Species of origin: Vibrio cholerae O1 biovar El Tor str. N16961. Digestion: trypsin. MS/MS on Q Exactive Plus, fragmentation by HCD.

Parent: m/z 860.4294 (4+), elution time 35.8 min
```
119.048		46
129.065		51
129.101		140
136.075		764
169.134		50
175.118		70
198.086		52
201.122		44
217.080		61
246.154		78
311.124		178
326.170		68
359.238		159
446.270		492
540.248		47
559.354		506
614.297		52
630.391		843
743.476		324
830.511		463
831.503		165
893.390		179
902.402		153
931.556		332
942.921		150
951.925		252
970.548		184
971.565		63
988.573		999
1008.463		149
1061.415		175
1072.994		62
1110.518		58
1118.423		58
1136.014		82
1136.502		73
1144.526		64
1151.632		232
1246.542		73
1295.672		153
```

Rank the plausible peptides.
SETQNHNSYGKPVEMTVIGAGSYGTSLAISLAR
Confidence in the match: near certain, 99%

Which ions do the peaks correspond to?
129.065 [internal-GA] | 136.075 [immonium Y] | 175.118 [y1] | 201.122 [internal-TV] | 217.080 [b2] | 246.154 [y2] | 326.170 [internal-PVE] | 359.238 [y3] | 446.270 [y4] | 559.354 [y5] | 630.391 [y6] | 743.476 [y7] | 830.511 [y8] | 893.390 [b16-H2O 2+] | 902.402 [b16 2+] | 931.556 [y9] | 942.921 [b17-H2O 2+] | 951.925 [b17 2+] | 970.548 [y10-H2O] | 971.565 [y10-NH3] | 988.573 [y10] | 1008.463 [b18 2+] | 1061.415 [b9] | 1118.423 [b10] | 1136.014 [b22-NH3 2+] | 1144.526 [b22 2+] | 1151.632 [y11] | 1246.542 [b11] | 1295.672 [y13]

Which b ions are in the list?
b2, b9, b10, b11, b16, b17, b18 and b22.

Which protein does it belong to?
Glycerol-3-phosphate dehydrogenase [NAD(P)+] (gpsA, Q9KNT0), residues 2 to 34.

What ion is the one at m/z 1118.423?
m/z 1118.423 = b10; the first 10 residues (SETQNHNSYG), charge 1+.